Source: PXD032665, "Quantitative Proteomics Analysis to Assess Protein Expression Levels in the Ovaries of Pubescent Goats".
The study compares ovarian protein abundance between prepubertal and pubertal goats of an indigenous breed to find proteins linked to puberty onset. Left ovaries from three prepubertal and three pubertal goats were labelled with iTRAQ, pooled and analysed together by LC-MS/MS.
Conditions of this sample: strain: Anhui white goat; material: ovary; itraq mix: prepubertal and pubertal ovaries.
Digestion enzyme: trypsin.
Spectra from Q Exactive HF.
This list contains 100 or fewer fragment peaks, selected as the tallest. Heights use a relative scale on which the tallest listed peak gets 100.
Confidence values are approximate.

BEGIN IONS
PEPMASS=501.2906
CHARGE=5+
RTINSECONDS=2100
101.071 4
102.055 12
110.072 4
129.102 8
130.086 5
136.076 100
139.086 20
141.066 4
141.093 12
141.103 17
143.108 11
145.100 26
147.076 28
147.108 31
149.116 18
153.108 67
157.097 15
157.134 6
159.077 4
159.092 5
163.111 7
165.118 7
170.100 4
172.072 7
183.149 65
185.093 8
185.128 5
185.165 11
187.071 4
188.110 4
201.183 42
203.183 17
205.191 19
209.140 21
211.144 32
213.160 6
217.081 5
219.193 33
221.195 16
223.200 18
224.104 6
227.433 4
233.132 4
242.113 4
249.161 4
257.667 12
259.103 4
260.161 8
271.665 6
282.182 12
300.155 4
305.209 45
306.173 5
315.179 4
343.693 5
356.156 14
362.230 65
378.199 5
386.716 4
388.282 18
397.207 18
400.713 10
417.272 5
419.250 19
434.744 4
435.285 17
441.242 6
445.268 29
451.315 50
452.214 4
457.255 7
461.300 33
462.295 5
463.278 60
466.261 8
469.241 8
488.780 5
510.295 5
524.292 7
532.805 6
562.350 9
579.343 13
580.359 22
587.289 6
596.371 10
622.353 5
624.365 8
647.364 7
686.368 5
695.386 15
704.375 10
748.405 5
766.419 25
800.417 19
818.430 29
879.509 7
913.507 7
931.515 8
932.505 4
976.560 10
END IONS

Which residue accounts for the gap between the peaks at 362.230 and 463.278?
A residue mass of 101.048, that of threonine (T), matches the observed gap of 101.048.

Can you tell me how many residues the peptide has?
15 residues.

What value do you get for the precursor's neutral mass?
Mass (neutral) 2501.417 Da, computed as (m/z − 1.00728) × 5.

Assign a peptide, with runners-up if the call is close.
[+304.2054]-GTPSGNLYK[+304.2054]PLADEK[+304.2054] [0.99]

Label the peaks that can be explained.
102.055,immonium E
136.076,immonium Y
224.104,PSG-H2O internal
242.113,PSG internal
259.103,SGN internal
282.182,PLA internal
300.155,LAD internal
305.209,intact tag
356.156,PSGN internal
362.230,b1
397.207,PLAD internal
435.285,a2
445.268,b2-H2O
451.315,y1
463.278,b2
469.241,PSGNL internal
488.780,y6++
562.350,y9+++
580.359,y2
647.364,b4
686.368,b5-H2O
695.386,y3
704.375,b5
748.405,y4-H2O
766.419,y4
800.417,b6-H2O
818.430,b6
879.509,y5
913.507,b7-H2O
931.515,b7
976.560,y6

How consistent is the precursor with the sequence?
The m/z should be 501.2924 in theory, so the error is -3.7 ppm.